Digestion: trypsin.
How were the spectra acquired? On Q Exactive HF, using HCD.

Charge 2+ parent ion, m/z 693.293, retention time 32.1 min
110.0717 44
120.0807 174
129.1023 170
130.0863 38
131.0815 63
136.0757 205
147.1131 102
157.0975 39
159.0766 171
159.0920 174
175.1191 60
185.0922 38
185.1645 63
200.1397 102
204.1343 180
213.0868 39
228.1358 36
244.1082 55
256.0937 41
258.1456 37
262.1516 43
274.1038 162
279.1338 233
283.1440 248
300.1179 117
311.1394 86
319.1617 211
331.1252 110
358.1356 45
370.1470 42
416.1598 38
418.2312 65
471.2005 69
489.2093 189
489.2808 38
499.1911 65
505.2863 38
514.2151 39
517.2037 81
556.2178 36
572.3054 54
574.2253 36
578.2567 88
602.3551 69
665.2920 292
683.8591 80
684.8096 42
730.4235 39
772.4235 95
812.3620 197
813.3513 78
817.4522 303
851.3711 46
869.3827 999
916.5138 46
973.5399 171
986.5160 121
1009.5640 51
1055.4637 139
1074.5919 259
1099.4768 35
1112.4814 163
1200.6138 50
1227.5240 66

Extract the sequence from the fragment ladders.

The precursor at m/z 693.293, charge 2+, has a neutral mass of 1384.571 Da.

y ladder (C-terminus first), start = water + proton (19.018):
y1 147.1131: +128.0953 = K
y2 204.1343: +57.0212 = G
y3 319.1617: +115.0274 = a mass that would fit D
y4 418.2312: +99.0695 = V
y5 578.2567: +160.0255 = C(+57.02)
y6 665.2920: +87.0353 = S
y7 812.3620: +147.0700 = F
y8 869.3827: +57.0207 = G
y9 1055.4637: +186.0810 = W
y10 1112.4814: +57.0177 = G
The last y ion falls 273.10 short of MH+, which corresponds to a gap that may be C(+57.02) + L/I, or S + W (this step gives no order)

b ions: N-terminus first, starting mass one proton (1.007):
b2 159.0766: +158.0693 = a gap that may be A + S, or G + T (this step gives no order)
b3 274.1038: +115.0272 = D
b4 331.1252: +57.0214 = G
b5 517.2037: +186.0785 = W
b6 574.2253: +57.0216 = G

These steps get as far as (158.0693 Da)DGWGFSC(+57.02)V(115.0274 Da)GK, leaving the gaps open.

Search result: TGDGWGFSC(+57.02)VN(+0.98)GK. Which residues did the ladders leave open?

Gap 158.0693 -> TG (158.069)
Gap 115.0274 -> N(+0.98) (115.027)
Whole peptide: calculated 1384.572 Da, measured 1384.571.

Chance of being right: 0.99
Matched peaks:
  869.3827 y8
  665.2920 y6
  319.1617 y3
  812.3620 y7
  489.2093 a5
  204.1343 y2
  120.0807 imm. F
  159.0920 imm. W
  159.0766 b2
  129.1023 y1-H2O
  1112.4814 y10
  274.1038 b3
  1055.4637 y9
  331.1252 b4
  147.1131 y1
  578.2567 y5
  517.2037 b5
  499.1911 b5-H2O
  418.2312 y4
  131.0815 a2
  244.1082 GW internal
  851.3711 y8-H2O
  256.0937 b3-H2O
  130.0863 y1-NH3
  416.1598 GDGW internal
  556.2178 b6-H2O
  574.2253 b6